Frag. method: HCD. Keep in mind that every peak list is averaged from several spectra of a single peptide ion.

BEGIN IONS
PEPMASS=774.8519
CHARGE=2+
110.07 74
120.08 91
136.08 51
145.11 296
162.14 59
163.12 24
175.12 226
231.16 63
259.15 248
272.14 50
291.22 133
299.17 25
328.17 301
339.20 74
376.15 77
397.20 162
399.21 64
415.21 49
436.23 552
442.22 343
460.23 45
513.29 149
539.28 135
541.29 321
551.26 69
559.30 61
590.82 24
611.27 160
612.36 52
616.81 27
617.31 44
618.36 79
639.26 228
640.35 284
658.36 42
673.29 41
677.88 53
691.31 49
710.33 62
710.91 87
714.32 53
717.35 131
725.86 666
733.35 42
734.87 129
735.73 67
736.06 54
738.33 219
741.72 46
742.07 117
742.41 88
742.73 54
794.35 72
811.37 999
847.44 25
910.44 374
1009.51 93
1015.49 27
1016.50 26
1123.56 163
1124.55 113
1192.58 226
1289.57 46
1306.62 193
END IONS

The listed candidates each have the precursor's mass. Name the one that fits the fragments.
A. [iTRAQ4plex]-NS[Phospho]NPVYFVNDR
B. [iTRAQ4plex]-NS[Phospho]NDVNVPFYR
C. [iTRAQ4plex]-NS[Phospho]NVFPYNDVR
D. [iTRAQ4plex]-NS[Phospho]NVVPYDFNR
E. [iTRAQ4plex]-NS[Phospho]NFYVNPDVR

Chosen: D ([iTRAQ4plex]-NS[Phospho]NVVPYDFNR). In terms of matched b and y ions, the counts are 4 for A, 4 for B, 6 for C, 11 for D and 4 for E.

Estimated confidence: 99%
Ions assigned: 811.37: y6, 725.86: precursor-H3PO4++, 436.23: y3, 910.44: y7, 442.22: b3-H3PO4, 541.29: b4-H3PO4, 328.17: b2-H3PO4, 145.11: whole tag, 640.35: b5-H3PO4, 259.15: b1, 639.26: b4, 1192.58: y10-H3PO4, 175.12: y1, 738.33: b5, 1123.56: y9, 611.27: a4, 1124.55: y9 13C, 1009.51: y8, 120.08: immonium F, 376.15: internal PYD, 794.35: y6-NH3, 551.26: y4, 231.16: a1, 710.33: a5, 714.32: y5, 136.08: immonium Y, 272.14: y2-NH3, 1015.49: b8-H3PO4, 1016.50: b8-H3PO4 13C